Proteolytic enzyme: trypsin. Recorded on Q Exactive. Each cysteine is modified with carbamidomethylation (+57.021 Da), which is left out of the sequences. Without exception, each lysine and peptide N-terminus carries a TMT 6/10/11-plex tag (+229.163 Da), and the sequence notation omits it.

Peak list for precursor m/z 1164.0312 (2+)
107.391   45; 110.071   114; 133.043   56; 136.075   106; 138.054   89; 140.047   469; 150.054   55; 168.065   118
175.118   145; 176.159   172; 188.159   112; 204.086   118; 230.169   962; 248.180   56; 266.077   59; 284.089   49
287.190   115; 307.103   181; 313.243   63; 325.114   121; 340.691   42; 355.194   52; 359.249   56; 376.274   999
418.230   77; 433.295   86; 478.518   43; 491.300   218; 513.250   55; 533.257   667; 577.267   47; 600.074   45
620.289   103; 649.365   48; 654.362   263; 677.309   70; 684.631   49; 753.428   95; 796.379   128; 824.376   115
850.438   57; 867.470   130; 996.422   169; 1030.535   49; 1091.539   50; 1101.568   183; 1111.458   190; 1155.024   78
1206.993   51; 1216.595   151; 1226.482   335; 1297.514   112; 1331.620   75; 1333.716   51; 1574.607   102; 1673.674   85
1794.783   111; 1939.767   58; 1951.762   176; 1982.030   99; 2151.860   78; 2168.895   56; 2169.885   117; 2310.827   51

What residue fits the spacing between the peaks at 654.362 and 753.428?
Delta = 99.066; match: valine (V) (residue mass 99.068).

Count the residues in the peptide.
Residue count: 17.

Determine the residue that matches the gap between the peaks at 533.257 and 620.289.
Gap of 87.032 observed, consistent with residue mass 87.032 for serine (S).

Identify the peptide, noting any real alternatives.
- GMDSGFGDDDAYNVYDK 0.99

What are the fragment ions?
376.274 -> y1, 230.169 -> tag ion, 533.257 -> b3, 1226.482 -> b10, 654.362 -> y3, 491.300 -> y2, 1111.458 -> b9, 1101.568 -> y7, 1951.762 -> b16, 996.422 -> b8, 1216.595 -> y8, 867.470 -> y5, 796.379 -> a6, 287.190 -> b1, 824.376 -> b6, 1297.514 -> b11, 1794.783 -> y14, 136.075 -> imm(Y), 620.289 -> b4, 1574.607 -> b13, 753.428 -> y4, 1673.674 -> b14, 1155.024 -> prec-H2O^2, 418.230 -> b2, 1331.620 -> y9, 677.309 -> b5, 850.438 -> y5-NH3, 359.249 -> y1-NH3, 1030.535 -> y6

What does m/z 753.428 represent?
m/z 753.428 is labelled y4, which refers to the last 4 residues (VYDK), charge 1+.